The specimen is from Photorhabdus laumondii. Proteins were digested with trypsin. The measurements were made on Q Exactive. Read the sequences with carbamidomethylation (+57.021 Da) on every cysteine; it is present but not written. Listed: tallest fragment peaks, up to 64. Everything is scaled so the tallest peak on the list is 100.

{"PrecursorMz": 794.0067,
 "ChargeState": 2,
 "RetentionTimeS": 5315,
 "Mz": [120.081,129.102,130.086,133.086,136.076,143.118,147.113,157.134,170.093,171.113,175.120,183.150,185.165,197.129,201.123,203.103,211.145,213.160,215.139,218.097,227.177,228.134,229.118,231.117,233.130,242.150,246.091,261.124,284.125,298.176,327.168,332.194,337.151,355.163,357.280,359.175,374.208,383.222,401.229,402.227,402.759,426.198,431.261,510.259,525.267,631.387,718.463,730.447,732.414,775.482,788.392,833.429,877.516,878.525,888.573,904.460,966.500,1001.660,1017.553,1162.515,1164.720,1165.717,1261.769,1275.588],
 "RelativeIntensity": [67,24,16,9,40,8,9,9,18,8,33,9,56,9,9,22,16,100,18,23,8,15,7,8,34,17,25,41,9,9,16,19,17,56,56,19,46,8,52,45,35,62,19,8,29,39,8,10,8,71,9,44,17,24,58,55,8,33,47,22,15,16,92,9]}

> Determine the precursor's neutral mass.
Applying (m/z − 1.00728) × 2 yields 1585.999 Da.

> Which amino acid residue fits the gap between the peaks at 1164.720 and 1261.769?
A gap of 97.049 fits proline (P), residue mass 97.053.

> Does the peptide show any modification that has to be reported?
No reportable modification.

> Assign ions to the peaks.
b2 at 213.16 | y11 at 1261.77 | y7 at 775.48 | imm. F at 120.08 | y8 at 888.57 | a2 at 185.17 | LPY internal at 374.21 | imm. Y at 136.08 | y11(2+) at 631.39 | y9 at 1001.66 | y1 at 175.12 | LLGF internal at 431.26 | y10 13C at 1165.72 | y10 at 1164.72 | y6 at 718.46

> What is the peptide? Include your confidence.
VLLPYLLGFGLLLR
Chance of being right: 0.99

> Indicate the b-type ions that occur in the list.
b2.

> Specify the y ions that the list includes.
y1, y6, y7, y8, y9, y10 and y11.

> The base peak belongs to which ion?
At m/z 213.160: b2, corresponding to the first 2 residues (VL), charge 1+.

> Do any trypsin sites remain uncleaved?
No missed cleavages.